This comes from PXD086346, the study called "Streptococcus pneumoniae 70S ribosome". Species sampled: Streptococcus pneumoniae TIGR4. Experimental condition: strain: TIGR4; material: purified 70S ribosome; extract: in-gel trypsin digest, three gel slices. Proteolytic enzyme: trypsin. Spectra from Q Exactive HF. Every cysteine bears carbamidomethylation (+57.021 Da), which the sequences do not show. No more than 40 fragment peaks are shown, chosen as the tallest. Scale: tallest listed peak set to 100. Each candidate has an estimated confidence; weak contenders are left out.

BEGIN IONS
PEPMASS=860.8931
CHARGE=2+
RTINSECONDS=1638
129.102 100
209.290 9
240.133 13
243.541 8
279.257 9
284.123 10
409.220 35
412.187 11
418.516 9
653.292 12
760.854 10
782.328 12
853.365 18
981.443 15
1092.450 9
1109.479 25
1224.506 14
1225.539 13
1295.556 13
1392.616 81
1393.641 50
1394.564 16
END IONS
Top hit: AEKPADQQAEEDYAR [secure, 99%]
Molecular formula: C71H109N21O29 | Monoisotopic mass: 1719.7700 Da | Matched intensity: 52% | Bonds covered: 10 of 14 | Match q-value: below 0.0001 | From protein: Choline binding protein A (cbpA, A0A0H2US50) | Neutral mass: 1719.772 Da
Ions assigned: 284.123 is int(PAD); 409.220 is y3; 653.292 is y5; 760.854 is y13^2; 782.328 is y6; 853.365 is y7; 981.443 is y8; 1092.450 is y9-NH3; 1109.479 is y9; 1224.506 is y10; 1295.556 is y11; 1392.616 is y12